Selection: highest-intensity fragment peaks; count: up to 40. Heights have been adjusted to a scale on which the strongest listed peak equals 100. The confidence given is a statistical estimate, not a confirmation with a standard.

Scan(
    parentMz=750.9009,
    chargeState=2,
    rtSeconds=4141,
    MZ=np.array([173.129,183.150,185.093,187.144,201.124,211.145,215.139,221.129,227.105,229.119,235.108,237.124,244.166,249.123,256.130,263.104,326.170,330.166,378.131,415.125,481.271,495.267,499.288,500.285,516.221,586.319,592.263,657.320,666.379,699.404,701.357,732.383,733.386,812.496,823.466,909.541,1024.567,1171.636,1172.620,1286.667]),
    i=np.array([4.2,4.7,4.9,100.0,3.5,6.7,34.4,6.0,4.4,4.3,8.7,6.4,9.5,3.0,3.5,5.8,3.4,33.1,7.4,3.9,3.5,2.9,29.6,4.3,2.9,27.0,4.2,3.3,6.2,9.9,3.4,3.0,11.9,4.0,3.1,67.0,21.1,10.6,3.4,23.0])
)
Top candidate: TLDFDPLLSPASPK
Reliability: 99%
Other possibilities: n/a
Formula: C69H109N15O22; Intensity explained: 86%; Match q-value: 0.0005; Source protein: Akirin-2 (AKIRIN2, Q53H80); Residues: 10-23; Species: Homo sapiens
Assignments:
y2	244.166
y5	499.288
y6	586.319
y7	699.404
y8	812.496
y9	909.541
y10	1024.567
y11	1171.636
y12	1286.667
b2	215.139
b3	330.166
b5	592.263
a2	187.144
internal LS-CO	173.129
internal PL-CO	183.150
internal SP	185.093
internal LS	201.124
internal PL	211.145
internal LD	229.119
internal DF-CO	235.108
internal SPA	256.130
internal DF	263.104
internal DPL	326.170
internal DFD	378.131

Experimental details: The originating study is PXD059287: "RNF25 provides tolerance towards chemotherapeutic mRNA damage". Organism of origin: Homo sapiens. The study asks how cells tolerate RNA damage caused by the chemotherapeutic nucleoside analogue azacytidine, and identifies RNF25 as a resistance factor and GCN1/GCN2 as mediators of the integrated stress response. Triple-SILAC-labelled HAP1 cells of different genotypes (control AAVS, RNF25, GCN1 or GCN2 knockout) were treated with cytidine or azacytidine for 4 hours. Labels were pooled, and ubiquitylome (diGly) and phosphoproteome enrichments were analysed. Recorded for this sample: strain: HAP1; material: cells; dose: 5 µM; time: 4 hours; extract: diGly (ubiquitin remnant) peptide enrichment. The digest was prepared with trypsin. MS2 spectra: HCD, acquired on Q Exactive Plus.